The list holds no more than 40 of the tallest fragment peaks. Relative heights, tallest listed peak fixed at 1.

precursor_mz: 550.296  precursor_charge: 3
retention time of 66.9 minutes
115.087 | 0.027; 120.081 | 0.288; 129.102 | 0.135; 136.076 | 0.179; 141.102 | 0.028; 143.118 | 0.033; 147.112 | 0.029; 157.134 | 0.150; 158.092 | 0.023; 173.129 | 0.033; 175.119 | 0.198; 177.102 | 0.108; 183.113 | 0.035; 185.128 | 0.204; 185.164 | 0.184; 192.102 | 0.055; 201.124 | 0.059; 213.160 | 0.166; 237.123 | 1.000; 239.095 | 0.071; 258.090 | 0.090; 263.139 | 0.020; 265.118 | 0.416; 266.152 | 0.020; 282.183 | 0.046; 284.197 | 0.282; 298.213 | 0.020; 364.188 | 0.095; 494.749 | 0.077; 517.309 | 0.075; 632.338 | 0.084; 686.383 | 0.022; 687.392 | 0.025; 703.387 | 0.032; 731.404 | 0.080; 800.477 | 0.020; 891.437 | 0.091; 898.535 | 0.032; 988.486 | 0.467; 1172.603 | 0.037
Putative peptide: TYVIALPC(+57.02)VDVKDR
Match confidence: 99%
Mods: carbamidomethylation on C8
Calculated mass: 1647.8654 Da
Matched intensity: 79%
Bonds covered: 9 of 13
Neutral mass: 1647.866 Da
Order not shown by the fragments: T1-Y2, A5-L6, V11-D13
Annotated peaks: 136.08 immonium Y, 157.13 internal IA-28, 158.09 y1-17, 175.12 y1, 185.13 internal IA, 185.16 internal VI-28, 213.16 internal VI, 237.12 a2, 258.09 internal PC(+57.02), 263.14 internal YV, 265.12 b2, 282.18 internal ALP, 284.20 internal VIA, 298.21 internal IAL, 364.19 b3, 494.75 y8(2+), 517.31 y4, 632.34 y5, 731.40 y6, 891.44 y7, 988.49 y8, 1172.60 y10

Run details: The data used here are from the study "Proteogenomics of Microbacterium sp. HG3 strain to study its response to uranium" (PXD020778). Sample species: Microbacterium sp. Proteins were subjected to digestion with trypsin. For these measurements the instrument was Q Exactive HF.